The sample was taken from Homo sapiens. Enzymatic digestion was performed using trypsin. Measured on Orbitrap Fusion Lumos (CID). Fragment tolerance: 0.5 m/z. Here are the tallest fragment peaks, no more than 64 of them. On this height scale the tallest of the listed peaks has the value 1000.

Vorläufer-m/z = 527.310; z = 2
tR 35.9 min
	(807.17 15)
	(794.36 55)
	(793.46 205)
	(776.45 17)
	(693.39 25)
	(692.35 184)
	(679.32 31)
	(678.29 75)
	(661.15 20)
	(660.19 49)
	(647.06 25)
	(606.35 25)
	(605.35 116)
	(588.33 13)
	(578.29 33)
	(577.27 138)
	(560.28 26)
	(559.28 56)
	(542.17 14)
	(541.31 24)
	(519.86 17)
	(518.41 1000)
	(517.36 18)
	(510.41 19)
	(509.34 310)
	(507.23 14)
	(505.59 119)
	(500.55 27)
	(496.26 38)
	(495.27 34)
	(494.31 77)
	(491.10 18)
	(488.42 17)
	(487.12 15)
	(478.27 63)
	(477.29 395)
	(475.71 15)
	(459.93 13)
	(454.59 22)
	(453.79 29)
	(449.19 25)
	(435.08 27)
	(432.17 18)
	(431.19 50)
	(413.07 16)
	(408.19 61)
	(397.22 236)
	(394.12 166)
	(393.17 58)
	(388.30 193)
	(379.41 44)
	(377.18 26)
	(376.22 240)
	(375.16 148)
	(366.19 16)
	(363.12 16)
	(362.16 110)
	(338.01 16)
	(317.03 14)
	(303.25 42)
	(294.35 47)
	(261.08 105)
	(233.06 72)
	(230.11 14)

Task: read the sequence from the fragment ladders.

The precursor ion at m/z 527.310 carries charge 2+, so its neutral mass is 1052.605 Da.

y ions in order from the C-terminus, measured from water plus a proton (19.018):
y1 376.22: +357.20 = K(+229.16)
y2 477.29: +101.07 = T
y3 605.35: +128.06 = Q
y4 692.35: +87.00 = S
y5 793.46: +101.11 = T
Difference between MH+ and the last y ion: 260.15 = possibly E + M, or F + L/I, or L/I + M(+15.99), or P + Y

For the b series, read from the N-terminus and start from a proton (1.007):
b2 261.08: +260.07 = possibly E + M, or F + L/I, or L/I + M(+15.99), or P + Y
b3 362.16: +101.08 = T
b4 449.19: +87.03 = S
b5 577.27: +128.08 = Q
b6 678.29: +101.02 = T
The gap from the last b ion to the whole peptide (MH+, less water) is 357.31, which corresponds to K(+229.16)

That gives <260.07>TSQTK[+229.1629]; these steps do not settle the rest.

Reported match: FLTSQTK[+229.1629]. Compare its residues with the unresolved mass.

260.07 Da is FL, whose residues add up to 260.152.
Whole peptide: calculated 1052.607 Da, measured 1052.605.

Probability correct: 99%
Ions assigned:
233.06	a2
261.08	b2
362.16	b3
363.12	b3 13C
376.22	y1
377.18	y1 13C
388.30	y5-18^2
397.22	y5^2
431.19	b4-18
432.17	b4-18 13C
449.19	b4
453.79	y6^2
477.29	y2
478.27	y2 13C
518.41	p-18^2
559.28	b5-18
577.27	b5
578.29	b5 13C
605.35	y3
606.35	y3 13C
660.19	b6-18
661.15	b6-18 13C
678.29	b6
679.32	b6 13C
692.35	y4
693.39	y4 13C
793.46	y5
794.36	y5 13C